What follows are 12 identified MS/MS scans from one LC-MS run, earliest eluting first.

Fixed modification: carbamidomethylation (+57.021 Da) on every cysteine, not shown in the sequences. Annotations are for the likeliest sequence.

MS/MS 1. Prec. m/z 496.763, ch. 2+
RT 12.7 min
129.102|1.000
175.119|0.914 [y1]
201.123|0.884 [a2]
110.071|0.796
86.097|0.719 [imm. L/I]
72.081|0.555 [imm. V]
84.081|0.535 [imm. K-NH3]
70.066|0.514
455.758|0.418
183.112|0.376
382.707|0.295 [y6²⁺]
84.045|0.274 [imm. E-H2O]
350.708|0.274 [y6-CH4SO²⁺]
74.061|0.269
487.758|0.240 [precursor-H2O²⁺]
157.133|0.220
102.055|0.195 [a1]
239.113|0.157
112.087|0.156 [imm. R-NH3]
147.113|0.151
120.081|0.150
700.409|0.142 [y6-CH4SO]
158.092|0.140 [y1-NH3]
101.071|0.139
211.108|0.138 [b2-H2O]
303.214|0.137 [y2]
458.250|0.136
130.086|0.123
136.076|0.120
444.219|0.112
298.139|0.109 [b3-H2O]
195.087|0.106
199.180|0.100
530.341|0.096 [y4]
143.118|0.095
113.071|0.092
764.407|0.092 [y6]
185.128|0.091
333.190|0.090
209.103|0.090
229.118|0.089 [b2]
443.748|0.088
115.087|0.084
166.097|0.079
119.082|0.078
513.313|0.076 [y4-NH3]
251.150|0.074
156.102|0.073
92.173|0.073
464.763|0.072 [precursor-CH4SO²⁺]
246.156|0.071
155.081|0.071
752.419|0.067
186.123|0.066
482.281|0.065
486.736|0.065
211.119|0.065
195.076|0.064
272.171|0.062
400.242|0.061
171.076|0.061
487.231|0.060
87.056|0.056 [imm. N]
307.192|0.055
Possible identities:
1. EVSM(ox)NIKR (prob. 0.98)
Calculated mass: 991.5121 Da; Matched intensity: 48%; Species: Aliivibrio salmonicida; Precursor neutral mass: 991.511 Da

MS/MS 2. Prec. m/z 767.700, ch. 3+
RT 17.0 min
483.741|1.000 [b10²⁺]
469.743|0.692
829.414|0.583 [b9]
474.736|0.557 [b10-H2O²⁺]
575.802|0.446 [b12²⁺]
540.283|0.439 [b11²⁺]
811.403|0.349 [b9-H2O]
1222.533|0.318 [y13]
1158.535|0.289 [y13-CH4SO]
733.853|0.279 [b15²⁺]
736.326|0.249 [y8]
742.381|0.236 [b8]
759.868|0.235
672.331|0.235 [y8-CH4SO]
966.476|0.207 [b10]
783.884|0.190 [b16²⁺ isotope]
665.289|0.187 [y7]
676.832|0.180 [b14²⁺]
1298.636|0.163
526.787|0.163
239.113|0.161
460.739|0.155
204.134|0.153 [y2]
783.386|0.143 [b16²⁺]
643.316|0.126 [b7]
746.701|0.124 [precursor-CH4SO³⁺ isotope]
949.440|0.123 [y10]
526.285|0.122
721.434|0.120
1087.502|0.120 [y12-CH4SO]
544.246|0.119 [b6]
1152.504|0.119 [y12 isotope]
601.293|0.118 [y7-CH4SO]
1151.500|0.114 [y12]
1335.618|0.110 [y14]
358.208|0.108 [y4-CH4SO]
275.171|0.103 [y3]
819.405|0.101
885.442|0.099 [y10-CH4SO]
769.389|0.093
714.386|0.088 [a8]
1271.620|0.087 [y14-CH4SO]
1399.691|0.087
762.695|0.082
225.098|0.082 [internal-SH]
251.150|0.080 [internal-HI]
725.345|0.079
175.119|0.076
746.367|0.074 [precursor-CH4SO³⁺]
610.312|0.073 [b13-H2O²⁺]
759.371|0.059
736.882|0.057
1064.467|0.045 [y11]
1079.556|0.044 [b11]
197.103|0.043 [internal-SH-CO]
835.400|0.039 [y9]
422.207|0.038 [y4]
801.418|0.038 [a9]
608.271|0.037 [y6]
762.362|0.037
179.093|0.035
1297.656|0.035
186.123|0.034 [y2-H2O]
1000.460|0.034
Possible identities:
1. GASRGDVVSHIASDNVAGGEM(ox)AGK (prob. 0.99)
Calculated mass: 2300.0815 Da; Matched intensity: 76%; Species: Aliivibrio salmonicida; Precursor neutral mass: 2300.078 Da

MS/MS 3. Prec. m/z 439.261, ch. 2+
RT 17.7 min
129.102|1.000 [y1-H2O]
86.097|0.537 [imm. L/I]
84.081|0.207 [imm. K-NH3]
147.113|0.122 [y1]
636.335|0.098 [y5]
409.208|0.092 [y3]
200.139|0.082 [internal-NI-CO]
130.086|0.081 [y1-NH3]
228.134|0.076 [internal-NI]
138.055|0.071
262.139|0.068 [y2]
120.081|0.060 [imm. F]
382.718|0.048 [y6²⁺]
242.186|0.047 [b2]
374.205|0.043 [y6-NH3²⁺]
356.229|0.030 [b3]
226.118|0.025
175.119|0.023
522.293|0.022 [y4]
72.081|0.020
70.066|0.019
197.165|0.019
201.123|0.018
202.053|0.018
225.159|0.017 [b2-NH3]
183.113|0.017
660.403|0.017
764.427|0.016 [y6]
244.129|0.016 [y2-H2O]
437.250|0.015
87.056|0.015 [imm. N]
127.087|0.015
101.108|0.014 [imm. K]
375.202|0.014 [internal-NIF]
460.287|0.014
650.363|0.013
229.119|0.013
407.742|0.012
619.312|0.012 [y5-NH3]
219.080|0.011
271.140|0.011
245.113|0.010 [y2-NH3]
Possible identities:
1. LKNIFDK (prob. 0.99)
Calculated mass: 876.5069 Da; Matched intensity: 89%; Species: Aliivibrio salmonicida; Precursor neutral mass: 876.507 Da

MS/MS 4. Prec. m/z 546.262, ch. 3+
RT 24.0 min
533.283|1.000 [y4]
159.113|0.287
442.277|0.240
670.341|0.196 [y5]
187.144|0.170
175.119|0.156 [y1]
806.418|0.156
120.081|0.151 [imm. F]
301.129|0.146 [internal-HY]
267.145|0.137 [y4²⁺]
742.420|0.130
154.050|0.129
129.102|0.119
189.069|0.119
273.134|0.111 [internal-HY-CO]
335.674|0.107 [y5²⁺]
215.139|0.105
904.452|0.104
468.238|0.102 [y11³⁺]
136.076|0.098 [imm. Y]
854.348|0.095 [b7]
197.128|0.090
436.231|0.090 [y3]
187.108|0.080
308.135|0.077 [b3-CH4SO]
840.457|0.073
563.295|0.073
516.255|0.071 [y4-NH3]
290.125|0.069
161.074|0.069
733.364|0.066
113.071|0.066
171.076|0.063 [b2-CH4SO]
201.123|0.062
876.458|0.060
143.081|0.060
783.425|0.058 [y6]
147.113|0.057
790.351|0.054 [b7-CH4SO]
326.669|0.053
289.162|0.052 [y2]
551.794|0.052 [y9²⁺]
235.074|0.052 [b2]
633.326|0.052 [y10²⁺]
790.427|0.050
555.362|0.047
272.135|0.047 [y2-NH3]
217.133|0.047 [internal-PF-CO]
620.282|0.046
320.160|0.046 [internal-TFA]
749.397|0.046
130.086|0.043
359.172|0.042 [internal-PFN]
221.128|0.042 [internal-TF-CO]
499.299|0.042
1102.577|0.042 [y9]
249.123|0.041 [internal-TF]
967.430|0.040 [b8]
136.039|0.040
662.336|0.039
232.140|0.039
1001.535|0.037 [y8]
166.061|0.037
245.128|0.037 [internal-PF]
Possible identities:
1. SM(ox)HYTFAIHPFNR (prob. 0.99)
Calculated mass: 1635.7616 Da; Matched intensity: 54%; Species: Aliivibrio salmonicida; Precursor neutral mass: 1635.764 Da

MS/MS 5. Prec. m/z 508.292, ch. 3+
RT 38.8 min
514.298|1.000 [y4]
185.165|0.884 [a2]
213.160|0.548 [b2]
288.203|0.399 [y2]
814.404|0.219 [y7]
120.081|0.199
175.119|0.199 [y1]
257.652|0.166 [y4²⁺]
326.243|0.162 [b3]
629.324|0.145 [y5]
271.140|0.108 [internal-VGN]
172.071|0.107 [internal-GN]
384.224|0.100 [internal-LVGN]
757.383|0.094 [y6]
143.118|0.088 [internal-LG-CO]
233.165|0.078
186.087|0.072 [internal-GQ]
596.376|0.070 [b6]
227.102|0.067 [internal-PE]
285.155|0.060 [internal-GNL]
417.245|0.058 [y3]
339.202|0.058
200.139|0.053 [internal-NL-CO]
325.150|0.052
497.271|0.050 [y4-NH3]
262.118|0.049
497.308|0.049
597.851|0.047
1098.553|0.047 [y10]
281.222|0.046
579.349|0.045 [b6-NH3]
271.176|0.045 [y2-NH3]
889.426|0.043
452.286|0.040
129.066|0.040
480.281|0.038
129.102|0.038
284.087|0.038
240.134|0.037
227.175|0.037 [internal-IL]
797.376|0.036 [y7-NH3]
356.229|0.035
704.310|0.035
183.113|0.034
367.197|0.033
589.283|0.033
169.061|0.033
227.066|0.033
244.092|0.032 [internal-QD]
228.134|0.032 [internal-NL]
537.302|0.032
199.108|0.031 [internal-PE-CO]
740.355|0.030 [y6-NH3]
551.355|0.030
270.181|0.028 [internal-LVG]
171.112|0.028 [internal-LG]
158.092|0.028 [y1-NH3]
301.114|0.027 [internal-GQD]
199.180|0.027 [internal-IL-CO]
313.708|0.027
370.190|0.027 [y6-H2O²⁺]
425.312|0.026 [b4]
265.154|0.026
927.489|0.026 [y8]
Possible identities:
1. VILVGNLGQDPEIR (prob. 0.99)
Calculated mass: 1521.8515 Da; Matched intensity: 81%; Species: Aliivibrio salmonicida; Precursor neutral mass: 1521.854 Da

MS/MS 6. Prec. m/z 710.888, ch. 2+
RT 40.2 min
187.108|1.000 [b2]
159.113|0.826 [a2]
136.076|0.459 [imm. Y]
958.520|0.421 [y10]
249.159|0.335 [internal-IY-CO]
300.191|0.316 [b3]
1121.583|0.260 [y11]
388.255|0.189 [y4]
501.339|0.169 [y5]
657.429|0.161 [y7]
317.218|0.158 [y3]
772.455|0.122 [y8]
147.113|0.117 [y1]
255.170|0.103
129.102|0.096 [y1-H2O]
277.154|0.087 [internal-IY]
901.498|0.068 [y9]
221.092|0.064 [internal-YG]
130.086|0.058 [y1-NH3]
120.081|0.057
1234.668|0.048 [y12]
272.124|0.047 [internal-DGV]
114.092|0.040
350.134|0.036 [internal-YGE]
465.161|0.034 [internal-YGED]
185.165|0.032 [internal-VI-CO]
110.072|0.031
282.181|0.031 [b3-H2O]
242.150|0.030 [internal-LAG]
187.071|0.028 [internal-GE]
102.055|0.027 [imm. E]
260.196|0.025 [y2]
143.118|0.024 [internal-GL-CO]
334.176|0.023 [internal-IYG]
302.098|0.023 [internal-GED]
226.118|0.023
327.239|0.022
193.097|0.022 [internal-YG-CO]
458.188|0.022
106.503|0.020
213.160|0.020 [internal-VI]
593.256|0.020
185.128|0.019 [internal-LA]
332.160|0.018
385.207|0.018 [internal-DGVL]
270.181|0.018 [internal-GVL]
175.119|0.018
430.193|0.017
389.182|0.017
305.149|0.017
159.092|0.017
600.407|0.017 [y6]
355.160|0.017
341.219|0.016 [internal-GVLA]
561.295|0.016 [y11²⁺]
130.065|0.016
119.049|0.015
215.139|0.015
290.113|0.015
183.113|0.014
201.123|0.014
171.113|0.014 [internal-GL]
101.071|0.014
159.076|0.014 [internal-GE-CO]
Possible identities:
1. SVIYGEDGVLAGLK (prob. 0.99)
Calculated mass: 1419.7609 Da; Matched intensity: 91%; Species: Aliivibrio salmonicida; Precursor neutral mass: 1419.761 Da

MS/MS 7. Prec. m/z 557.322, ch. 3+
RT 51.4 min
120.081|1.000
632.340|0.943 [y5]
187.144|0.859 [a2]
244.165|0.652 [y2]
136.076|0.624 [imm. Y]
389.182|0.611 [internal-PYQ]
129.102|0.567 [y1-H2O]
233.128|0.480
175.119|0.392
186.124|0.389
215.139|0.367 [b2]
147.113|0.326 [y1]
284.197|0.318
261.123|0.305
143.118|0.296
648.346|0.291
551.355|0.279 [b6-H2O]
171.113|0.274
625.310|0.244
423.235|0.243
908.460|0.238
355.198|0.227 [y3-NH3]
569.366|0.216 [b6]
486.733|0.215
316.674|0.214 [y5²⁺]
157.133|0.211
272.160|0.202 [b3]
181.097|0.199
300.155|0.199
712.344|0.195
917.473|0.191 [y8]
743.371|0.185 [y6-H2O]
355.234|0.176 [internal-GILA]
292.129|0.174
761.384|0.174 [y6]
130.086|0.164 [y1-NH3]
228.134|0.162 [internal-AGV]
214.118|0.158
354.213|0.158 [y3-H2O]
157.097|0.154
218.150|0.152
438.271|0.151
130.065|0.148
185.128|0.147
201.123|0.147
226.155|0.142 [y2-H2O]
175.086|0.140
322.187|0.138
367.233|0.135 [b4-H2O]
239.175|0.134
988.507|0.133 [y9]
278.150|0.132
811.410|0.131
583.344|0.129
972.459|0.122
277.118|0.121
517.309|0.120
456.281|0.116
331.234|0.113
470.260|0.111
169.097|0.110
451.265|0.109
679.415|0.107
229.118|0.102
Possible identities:
1. TLGILAIAGVEPYQPK (prob. 0.95)
Calculated mass: 1668.9451 Da; Matched intensity: 47%; Species: Aliivibrio salmonicida; Precursor neutral mass: 1668.944 Da
Further peaks fit a co-eluting peptide: IGLELGLPYNM(ox)LYR [z=3] - 171.113 = b2; 175.119 = y1; 284.197 = b3; 451.265 = y3; 583.344 = b6; 712.344 = y5; 972.459 = y7

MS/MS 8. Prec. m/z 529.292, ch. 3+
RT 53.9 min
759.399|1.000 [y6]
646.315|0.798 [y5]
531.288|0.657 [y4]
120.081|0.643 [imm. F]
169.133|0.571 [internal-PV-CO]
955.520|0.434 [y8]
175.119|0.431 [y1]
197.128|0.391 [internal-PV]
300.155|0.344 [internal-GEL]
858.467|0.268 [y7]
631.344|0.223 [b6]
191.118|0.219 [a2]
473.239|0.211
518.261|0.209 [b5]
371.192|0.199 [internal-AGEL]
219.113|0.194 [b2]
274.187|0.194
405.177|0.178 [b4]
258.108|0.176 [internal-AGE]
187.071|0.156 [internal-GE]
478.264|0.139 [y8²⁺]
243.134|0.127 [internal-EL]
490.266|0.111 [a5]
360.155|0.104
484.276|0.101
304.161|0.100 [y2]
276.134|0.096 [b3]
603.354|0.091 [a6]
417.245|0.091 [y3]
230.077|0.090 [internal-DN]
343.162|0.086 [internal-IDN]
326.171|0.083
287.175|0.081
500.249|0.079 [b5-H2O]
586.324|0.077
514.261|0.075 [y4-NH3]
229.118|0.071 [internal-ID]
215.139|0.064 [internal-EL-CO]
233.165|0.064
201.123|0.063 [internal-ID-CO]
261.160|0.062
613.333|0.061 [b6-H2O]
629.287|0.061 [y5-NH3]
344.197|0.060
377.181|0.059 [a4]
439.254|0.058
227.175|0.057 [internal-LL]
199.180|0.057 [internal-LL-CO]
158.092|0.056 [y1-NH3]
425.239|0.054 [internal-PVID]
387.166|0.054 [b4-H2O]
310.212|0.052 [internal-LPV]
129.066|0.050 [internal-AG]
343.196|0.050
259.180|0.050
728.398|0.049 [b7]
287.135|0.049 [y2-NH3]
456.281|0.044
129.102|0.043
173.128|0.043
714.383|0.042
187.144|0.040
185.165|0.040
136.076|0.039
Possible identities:
1. FAGELLPVIDNLER (prob. 0.99)
Calculated mass: 1584.8512 Da; Matched intensity: 86%; Species: Aliivibrio salmonicida; Precursor neutral mass: 1584.854 Da

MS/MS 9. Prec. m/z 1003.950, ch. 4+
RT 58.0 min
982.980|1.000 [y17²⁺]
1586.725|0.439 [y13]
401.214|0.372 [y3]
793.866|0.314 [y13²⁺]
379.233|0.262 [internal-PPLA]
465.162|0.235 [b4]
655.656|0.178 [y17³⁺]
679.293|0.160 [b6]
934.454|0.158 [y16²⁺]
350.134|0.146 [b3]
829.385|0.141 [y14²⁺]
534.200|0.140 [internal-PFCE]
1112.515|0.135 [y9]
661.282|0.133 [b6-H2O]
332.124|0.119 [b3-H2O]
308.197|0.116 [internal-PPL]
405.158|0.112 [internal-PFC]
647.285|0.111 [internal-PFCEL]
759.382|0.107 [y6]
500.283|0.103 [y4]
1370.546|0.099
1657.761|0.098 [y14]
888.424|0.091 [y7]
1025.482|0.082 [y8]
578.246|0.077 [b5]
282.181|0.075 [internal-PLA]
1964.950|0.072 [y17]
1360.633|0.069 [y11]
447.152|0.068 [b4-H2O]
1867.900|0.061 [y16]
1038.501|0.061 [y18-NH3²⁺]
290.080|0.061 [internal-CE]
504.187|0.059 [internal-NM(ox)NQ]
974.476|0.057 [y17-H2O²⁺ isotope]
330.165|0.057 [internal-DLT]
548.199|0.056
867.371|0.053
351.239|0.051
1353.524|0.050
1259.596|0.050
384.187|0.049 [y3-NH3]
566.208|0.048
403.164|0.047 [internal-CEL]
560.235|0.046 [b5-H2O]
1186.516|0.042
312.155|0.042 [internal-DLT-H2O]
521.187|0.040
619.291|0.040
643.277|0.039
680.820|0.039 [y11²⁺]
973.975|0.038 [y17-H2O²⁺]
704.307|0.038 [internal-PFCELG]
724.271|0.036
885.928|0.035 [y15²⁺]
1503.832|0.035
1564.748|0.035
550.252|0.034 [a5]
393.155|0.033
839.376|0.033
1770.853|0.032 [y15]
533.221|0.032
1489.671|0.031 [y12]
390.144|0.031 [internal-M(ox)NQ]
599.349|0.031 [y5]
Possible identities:
1. DSFDLTPFCELGYNM(ox)NQPPLAPETFSHECVVPER (prob. 0.99)
Calculated mass: 4011.7754 Da; Matched intensity: 89%; Species: Aliivibrio salmonicida; Precursor neutral mass: 4011.771 Da

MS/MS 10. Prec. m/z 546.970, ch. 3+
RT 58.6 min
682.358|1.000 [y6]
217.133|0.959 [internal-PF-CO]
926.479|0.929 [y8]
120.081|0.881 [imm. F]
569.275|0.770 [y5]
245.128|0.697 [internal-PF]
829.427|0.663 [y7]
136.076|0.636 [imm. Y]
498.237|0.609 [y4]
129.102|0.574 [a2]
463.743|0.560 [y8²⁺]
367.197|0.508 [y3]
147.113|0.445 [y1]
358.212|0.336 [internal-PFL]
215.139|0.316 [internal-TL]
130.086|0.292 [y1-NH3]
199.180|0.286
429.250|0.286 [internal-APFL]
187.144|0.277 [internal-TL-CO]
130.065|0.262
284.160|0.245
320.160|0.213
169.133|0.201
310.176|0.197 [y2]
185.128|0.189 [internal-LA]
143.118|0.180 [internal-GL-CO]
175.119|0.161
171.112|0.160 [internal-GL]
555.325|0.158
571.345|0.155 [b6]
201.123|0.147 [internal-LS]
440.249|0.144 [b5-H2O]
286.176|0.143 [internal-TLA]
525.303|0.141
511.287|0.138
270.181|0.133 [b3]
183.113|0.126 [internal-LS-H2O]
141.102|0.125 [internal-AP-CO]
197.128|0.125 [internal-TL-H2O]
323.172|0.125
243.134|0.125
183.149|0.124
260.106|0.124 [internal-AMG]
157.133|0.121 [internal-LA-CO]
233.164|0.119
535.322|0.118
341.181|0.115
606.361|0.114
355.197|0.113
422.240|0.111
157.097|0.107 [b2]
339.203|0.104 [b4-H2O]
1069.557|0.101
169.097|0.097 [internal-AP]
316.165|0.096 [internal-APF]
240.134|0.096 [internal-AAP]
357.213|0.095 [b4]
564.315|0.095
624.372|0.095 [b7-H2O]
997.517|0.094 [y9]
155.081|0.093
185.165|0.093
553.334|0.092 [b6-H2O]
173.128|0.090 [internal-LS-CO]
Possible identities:
1. VGLSTLAAPFLAMGYK (prob. 0.99)
Calculated mass: 1637.8851 Da; Matched intensity: 81%; Species: Aliivibrio salmonicida; Precursor neutral mass: 1637.888 Da

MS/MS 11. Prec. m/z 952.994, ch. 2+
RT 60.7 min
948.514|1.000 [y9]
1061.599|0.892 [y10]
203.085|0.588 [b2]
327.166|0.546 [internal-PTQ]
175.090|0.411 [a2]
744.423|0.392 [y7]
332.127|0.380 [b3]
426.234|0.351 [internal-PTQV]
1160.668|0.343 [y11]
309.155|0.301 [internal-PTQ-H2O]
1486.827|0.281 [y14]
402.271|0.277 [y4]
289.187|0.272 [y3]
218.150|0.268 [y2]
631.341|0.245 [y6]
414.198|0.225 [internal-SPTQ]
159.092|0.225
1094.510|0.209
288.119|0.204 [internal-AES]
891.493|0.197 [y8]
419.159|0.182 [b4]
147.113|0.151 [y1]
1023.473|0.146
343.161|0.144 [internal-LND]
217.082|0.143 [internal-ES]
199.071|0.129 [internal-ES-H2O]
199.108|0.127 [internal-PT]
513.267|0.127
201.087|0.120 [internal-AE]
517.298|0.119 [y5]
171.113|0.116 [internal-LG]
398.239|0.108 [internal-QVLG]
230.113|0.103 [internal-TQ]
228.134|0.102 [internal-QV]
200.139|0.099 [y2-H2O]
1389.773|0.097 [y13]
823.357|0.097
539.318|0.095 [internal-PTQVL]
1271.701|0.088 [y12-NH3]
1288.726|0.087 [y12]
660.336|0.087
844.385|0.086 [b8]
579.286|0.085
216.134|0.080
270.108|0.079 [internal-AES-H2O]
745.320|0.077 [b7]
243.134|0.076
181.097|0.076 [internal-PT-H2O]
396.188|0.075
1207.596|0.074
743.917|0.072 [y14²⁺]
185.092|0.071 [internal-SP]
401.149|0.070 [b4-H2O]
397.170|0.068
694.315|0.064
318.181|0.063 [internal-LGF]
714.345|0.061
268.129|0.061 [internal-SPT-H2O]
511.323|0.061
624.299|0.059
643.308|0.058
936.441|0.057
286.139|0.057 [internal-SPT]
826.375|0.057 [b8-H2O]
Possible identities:
1. MAESPTQVLGFLNDLAAK (prob. 0.99)
Calculated mass: 1903.9713 Da; Matched intensity: 85%; Species: Aliivibrio salmonicida; Precursor neutral mass: 1903.973 Da
Further peaks fit a co-eluting peptide: LEMQGDKQAFIDSWIASLEDEQFR [z=3] - 243.134 = b2; 579.286 = y4; 694.315 = y5; 823.357 = y6; 936.441 = y7; 1023.473 = y8; 1094.510 = y9; 1207.596 = y10

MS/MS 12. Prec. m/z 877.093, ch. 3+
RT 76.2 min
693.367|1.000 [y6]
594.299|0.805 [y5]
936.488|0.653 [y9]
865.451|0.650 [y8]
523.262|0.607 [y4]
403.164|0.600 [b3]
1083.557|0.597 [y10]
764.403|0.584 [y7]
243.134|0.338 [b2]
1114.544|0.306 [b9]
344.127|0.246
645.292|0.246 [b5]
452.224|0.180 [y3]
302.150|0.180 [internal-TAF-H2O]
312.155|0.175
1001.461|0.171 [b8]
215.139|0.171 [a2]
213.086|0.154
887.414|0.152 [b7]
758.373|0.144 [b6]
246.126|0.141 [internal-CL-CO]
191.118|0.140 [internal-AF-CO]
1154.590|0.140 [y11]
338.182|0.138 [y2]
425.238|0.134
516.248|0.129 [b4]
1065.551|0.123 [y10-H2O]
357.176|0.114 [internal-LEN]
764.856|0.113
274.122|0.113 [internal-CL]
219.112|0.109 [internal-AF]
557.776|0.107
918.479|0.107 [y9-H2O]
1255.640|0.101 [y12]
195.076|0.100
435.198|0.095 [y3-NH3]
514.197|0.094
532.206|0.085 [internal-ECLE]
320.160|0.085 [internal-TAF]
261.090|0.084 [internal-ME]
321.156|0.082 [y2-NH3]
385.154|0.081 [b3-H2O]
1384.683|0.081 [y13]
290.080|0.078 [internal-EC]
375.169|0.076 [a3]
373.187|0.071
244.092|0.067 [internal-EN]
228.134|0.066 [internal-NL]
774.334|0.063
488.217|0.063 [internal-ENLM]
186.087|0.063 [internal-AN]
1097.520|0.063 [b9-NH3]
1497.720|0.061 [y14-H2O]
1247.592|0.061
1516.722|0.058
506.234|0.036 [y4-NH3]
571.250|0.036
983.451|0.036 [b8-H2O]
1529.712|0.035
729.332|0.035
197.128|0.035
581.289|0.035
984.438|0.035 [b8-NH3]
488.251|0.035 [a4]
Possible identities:
1. IECLELENLMETAFATAVAANYR (prob. 0.99)
Calculated mass: 2628.2564 Da; Matched intensity: 87%; Species: Aliivibrio salmonicida; Precursor neutral mass: 2628.257 Da

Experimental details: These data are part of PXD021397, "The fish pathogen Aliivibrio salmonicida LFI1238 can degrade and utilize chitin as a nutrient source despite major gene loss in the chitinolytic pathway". Biological source: Aliivibrio salmonicida LFI1238. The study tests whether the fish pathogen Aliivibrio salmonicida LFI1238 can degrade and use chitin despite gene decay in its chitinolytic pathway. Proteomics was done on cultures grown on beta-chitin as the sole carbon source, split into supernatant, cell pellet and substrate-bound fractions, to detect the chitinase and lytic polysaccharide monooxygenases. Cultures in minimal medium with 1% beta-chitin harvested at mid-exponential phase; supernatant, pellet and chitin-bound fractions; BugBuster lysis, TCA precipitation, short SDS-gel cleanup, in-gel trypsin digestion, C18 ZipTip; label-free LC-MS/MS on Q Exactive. Conditions of this sample: strain: LFI1238; medium: minimal medium with 1% beta-chitin as sole carbon source; time: mid-exponential phase. Protein digestion was performed with trypsin. The instrument in this experiment was Q Exactive; ions were fragmented by HCD.